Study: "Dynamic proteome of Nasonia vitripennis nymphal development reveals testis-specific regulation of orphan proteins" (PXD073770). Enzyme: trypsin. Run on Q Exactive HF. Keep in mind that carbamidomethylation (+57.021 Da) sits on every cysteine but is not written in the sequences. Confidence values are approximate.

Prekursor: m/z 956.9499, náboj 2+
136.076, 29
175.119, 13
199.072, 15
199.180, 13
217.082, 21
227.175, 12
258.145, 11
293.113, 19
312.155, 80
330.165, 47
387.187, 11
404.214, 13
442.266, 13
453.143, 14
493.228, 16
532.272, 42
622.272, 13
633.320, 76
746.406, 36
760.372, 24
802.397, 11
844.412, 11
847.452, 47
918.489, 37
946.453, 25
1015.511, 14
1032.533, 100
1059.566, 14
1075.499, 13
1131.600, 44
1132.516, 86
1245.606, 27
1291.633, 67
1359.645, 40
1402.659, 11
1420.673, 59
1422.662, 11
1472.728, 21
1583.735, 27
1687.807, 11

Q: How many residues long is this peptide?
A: 17 amino acid residues.

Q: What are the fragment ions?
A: {"404.214": "y3", "532.272": "y5", "633.320": "y6", "746.406": "y7", "847.452": "y8", "918.489": "y9", "1032.533": "y10", "1131.600": "y11", "1291.633": "y12", "1420.673": "y13", "1583.735": "y14", "217.082": "b2", "330.165": "b3", "493.228": "b4", "622.272": "b5", "258.145": "y2-H2O", "387.187": "y3-NH3", "1015.511": "y10-NH3", "1402.659": "y13-H2O", "199.072": "b2-H2O", "312.155": "b3-H2O", "293.113": "internal-YE", "453.143": "internal-YEC", "136.076": "imm Y"}

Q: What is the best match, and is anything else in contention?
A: DTLYECVNATITGAQEK [0.99]

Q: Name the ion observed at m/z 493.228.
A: m/z 493.228 = b4; the first 4 residues (DTLY), charge 1+.

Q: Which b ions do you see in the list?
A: b2, b3, b4 and b5.